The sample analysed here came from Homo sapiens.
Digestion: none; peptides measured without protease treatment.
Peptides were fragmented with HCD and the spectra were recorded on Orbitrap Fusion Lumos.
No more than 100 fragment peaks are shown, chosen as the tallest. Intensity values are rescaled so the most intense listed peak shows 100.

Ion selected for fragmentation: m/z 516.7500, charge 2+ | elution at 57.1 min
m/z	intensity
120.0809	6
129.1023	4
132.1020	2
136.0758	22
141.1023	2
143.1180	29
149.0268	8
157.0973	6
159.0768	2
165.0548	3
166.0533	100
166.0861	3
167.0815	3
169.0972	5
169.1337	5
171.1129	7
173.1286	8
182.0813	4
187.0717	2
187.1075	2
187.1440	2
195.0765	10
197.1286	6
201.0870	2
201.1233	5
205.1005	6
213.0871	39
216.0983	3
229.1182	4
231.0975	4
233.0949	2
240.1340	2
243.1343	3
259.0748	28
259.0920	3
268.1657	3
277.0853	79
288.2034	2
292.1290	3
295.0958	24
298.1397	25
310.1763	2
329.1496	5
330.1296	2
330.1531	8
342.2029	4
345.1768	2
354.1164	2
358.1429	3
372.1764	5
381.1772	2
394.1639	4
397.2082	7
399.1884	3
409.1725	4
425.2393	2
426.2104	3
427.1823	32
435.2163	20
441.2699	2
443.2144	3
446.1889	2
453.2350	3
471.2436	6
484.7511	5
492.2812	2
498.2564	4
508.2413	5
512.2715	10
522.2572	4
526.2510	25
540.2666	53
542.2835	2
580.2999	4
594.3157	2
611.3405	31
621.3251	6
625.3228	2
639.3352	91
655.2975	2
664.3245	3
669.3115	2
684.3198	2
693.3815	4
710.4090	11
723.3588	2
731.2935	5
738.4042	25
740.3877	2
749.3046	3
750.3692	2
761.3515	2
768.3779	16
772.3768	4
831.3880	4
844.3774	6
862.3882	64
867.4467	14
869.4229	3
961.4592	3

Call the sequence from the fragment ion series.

The precursor at m/z 516.7500 with charge 2+ has a neutral mass of 1031.485 Da.

y series, read from the C-terminus, beginning at water plus a proton (19.018):
y1 166.0533: +147.0355 = M(+15.99)
y2 295.0958: +129.0425 = E
y3 394.1639: +99.0681 = V
The last y ion falls 638.33 short of MH+, which corresponds to a gap, not read here

Take a proton (1.007) as the start and read the b series from the N-terminus:
b2 197.1286: +196.1213 = perhaps P + V (order unknown)
b3 268.1657: +71.0371 = A
b4 397.2082: +129.0425 = E
b5 526.2510: +129.0428 = E
b6 639.3352: +113.0842 = L/I
b7 738.4042: +99.0690 = V
b8 867.4467: +129.0425 = E
Delta (MH+ - H2O - last b): 147.04 = M(+15.99)

Partial sequence: <196.1213>AEELVEM[Oxidation]. L = Leu or Ile.

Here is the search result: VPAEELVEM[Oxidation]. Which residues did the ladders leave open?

- VP: calculated 196.121, observed 196.1213
Total: 1031.485 Da calculated, 1031.485 Da from the precursor.

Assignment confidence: confident
Peak identities: 166.0533 -> y1, 639.3352 -> b6, 277.0853 -> y2-H2O, 540.2666 -> int PAEEL, 427.1823 -> int PAEE, 611.3405 -> a6, 738.4042 -> b7, 526.2510 -> b5, 298.1397 -> int PAE, 295.0958 -> y2, 867.4467 -> b8, 710.4090 -> a7, 397.2082 -> b4, 471.2436 -> int EELV, 621.3251 -> b6-H2O, 197.1286 -> b2, 508.2413 -> precursor-NH3 2+, 169.1337 -> a2, 372.1764 -> int EEL, 484.7511 -> precursor-CH4SO 2+, 342.2029 -> int ELV, 231.0975 -> y2-CH4SO, 772.3768 -> y7-CH4SO, 498.2564 -> a5, 394.1639 -> y3, 443.2144 -> int AEEL, 869.4229 -> y8-CH4SO, 268.1657 -> b3, 330.1296 -> int AEE